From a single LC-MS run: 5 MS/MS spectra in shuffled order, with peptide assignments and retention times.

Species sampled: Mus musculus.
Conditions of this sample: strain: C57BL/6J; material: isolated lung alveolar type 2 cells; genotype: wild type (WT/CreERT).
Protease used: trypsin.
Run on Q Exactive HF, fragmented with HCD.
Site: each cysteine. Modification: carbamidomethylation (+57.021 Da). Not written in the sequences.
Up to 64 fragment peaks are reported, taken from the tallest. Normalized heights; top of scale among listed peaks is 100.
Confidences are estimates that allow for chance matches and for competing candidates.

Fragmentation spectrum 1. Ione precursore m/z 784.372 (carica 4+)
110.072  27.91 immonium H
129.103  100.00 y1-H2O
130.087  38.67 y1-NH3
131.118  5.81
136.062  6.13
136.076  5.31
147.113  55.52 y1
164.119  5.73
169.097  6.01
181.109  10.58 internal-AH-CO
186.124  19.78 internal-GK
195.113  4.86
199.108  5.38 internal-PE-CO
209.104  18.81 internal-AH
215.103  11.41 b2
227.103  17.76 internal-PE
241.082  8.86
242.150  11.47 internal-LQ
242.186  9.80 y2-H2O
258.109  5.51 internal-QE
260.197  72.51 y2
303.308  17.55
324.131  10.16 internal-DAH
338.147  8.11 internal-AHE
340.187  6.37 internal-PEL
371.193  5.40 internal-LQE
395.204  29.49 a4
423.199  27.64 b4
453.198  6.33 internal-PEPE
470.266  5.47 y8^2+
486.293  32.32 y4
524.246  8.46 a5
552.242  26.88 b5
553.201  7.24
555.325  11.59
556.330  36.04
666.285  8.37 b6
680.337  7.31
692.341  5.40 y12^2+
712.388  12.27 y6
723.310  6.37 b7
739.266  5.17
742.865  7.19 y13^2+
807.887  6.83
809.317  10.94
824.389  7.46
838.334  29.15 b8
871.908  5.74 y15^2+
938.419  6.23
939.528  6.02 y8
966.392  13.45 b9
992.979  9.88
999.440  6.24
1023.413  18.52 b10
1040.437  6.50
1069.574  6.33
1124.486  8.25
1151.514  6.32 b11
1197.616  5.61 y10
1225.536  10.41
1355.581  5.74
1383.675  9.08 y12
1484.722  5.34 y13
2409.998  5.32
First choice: VDAHENGDQGKLQEETGEEEARPEPELK (0.99)
tR = 38.2 min

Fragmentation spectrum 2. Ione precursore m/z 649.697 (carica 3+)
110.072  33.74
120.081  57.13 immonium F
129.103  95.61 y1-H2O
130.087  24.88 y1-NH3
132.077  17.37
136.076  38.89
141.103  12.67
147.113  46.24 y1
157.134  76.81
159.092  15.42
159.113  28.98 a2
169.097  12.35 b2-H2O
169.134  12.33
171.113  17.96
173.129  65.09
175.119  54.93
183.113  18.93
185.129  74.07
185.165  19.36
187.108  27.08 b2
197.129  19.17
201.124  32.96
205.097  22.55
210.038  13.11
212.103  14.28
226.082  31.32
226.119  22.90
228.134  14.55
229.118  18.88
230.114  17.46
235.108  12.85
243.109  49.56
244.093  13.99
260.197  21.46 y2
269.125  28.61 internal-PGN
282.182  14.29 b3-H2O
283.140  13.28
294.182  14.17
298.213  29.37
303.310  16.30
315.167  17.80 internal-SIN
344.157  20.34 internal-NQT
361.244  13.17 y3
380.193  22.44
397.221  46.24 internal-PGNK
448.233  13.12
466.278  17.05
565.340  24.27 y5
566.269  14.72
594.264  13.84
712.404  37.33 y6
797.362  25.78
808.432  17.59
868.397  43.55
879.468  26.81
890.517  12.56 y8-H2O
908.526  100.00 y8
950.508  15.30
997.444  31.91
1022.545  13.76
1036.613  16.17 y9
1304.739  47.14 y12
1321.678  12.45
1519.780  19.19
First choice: VSINQTPGNKPVFGFTIK (0.99)
Likely also present: LAIALGDAVNHPTPMAAAANEVYKR (4+), giving y1 175.119, b2 185.129, b3 298.213, y3 466.278, y6 808.432, y7 879.468, y8 950.508
tR = 100.0 min

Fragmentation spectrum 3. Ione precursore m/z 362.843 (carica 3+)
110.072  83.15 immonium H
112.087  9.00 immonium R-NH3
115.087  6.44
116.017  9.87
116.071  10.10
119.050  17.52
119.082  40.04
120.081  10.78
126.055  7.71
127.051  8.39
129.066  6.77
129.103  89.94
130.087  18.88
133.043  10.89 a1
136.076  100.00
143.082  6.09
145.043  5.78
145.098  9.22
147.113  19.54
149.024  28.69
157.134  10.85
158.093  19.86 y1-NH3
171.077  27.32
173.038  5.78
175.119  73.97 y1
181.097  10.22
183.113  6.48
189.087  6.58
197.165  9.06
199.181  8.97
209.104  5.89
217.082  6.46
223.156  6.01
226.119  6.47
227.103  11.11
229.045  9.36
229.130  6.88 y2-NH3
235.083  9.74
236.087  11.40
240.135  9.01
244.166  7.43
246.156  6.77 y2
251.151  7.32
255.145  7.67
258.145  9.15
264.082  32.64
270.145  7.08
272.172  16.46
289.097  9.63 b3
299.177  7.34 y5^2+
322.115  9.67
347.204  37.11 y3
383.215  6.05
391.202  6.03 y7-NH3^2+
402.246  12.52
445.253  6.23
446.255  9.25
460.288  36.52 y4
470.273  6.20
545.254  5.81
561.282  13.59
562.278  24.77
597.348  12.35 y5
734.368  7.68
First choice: CGASNHLTAR (0.99)
tR = 9.2 min

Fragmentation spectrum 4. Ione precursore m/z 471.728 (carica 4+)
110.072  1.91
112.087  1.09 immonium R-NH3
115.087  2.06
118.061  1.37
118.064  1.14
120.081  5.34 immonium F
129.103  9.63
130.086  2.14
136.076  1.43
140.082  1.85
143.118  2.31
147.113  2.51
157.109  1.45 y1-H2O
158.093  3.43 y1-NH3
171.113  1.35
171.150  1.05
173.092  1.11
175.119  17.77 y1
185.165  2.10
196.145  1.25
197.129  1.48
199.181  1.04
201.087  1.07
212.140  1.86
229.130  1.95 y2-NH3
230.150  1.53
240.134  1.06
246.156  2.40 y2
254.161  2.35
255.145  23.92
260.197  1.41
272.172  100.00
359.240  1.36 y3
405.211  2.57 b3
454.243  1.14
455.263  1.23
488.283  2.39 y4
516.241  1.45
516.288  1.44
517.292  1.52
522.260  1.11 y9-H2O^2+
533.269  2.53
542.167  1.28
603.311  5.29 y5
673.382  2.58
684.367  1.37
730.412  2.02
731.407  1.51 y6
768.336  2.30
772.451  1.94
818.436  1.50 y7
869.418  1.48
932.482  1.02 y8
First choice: FKEGTEMENSKDELAR (0.99)
tR = 30.0 min

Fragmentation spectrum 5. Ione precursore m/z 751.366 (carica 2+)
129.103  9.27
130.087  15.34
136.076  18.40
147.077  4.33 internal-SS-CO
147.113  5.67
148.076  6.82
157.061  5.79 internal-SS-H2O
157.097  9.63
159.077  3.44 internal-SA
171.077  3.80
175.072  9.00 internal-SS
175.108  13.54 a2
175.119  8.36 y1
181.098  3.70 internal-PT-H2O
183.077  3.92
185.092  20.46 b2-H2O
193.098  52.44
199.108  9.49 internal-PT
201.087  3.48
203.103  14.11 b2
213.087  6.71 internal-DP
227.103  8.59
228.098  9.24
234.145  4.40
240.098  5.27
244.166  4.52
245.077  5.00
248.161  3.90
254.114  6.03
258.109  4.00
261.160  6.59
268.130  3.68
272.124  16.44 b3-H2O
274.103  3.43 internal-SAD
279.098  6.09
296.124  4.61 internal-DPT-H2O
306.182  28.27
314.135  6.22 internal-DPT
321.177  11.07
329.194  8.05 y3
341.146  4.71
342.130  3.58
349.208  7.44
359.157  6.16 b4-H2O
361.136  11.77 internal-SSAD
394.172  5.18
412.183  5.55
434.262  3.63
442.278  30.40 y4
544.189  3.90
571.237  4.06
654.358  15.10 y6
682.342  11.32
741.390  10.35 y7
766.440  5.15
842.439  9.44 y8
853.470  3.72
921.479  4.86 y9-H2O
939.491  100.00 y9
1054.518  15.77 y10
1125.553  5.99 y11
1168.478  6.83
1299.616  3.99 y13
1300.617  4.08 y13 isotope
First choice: TTSSADPTSPDLGPR (0.99)
tR = 31.4 min